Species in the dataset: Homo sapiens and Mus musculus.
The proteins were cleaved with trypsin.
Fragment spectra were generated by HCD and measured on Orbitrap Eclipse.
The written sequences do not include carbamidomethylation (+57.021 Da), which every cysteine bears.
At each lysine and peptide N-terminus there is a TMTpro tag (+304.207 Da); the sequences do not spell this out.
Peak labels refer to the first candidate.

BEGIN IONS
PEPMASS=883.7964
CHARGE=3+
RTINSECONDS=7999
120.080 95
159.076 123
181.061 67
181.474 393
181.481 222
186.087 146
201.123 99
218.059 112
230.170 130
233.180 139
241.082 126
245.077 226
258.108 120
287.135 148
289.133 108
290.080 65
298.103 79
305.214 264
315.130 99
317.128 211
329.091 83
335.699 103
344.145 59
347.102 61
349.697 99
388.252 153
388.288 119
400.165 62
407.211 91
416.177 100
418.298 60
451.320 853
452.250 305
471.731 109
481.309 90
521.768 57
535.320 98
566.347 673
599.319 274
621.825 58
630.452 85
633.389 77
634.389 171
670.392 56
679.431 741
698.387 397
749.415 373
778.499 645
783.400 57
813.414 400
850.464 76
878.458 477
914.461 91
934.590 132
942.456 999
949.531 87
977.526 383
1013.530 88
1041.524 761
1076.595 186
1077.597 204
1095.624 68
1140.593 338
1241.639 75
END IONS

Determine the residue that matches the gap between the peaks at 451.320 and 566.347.
The interval measures 115.027 and matches aspartate (D), residue mass 115.027.

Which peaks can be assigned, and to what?
mz,ion
451.320,y1 +K
566.347,y2 +D
679.431,y3 +L
778.499,y4 +V
934.590,y6 +GV
452.250,b1 +M[+15.9949]
599.319,b2 +F
698.387,b3 +V
813.414,b4 +D
942.456,b5 +E
1041.524,b6 +V
1140.593,b7 +V
1241.639,b8 +T
1077.597,y7-NH3
535.320,b2-CH4SO
634.389,b3-CH4SO
749.415,b4-CH4SO
878.458,b5-CH4SO
977.526,b6-CH4SO
1076.595,b7-CH4SO
670.392,a3
914.461,a5
1013.530,a6
159.076,int. TG
186.087,int. GQ
201.123,int. VT
218.059,int. CG
245.077,int. DE
258.108,int. QE
287.135,int. TGQ
290.080,int. EC
315.130,int. GQE
317.128,int. CGV
329.091,int. ECG-H2O
344.145,int. VDE
347.102,int. ECG
416.177,int. TGQE
120.080,immonium F
305.214,whole tag

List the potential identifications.
#1 M[+15.9949]FVDEVVTGQECGVVLDK, near certain

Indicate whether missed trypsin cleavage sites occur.
There are none.